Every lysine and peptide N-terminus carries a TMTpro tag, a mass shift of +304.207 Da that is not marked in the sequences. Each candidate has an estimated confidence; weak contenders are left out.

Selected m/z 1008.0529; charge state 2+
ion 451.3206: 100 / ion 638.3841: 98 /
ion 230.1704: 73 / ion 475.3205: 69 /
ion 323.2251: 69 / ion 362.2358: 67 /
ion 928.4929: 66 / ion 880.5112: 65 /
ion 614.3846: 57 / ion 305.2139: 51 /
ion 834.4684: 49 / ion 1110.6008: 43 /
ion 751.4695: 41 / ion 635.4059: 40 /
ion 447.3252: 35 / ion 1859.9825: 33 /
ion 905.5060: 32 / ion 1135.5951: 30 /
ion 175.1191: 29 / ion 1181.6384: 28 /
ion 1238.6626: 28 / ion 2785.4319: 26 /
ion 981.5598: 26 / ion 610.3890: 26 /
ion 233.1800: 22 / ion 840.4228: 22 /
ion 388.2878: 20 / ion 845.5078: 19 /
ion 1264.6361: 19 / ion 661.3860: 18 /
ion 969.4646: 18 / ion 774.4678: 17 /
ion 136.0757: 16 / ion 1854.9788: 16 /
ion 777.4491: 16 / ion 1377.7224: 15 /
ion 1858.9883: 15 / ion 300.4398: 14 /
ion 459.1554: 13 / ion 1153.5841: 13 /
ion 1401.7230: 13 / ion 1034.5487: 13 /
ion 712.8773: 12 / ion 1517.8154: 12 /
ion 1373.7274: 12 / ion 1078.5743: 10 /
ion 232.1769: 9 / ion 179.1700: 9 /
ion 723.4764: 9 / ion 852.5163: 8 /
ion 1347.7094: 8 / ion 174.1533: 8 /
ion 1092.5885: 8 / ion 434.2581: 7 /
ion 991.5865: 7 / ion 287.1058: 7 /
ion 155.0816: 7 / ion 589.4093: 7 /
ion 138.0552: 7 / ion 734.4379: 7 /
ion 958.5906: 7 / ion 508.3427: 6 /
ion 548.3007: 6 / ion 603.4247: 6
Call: GLYLETEAGYYK (0.99)
Calculated monoisotopic mass: 2014.0908 Da
Error: +0.2 ppm
Cleavages seen: 11 of 11
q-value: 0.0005
Protein match: von Willebrand factor (VWF, P04275)
Protein positions: 117-128
Order not fixed by the main ion series: none
Explained peaks: 451.3206 y1, 614.3846 y2, 777.4491 y3, 834.4684 y4, 905.5060 y5, 1034.5487 y6, 1135.5951 y7, 1264.6361 y8, 1377.7224 y9, 362.2358 b1, 475.3205 b2, 638.3841 b3, 751.4695 b4, 880.5112 b5, 981.5598 b6, 1110.6008 b7, 1181.6384 b8, 1238.6626 b9, 1401.7230 b10, 1092.5885 b7-H2O, 447.3252 a2, 610.3890 a3, 723.4764 a4, 852.5163 a5, 1373.7274 a10, 136.0757 Imm-Y, 305.2139 tag ion

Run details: Organism: Homo sapiens. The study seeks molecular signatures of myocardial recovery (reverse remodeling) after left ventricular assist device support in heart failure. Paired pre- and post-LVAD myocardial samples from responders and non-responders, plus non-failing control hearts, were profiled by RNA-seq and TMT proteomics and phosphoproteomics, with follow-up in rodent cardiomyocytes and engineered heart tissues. Digestion of the proteins employed trypsin. Acquired on Q Exactive HF-X. Charge deconvolution was applied to those fragments whose charge was readable.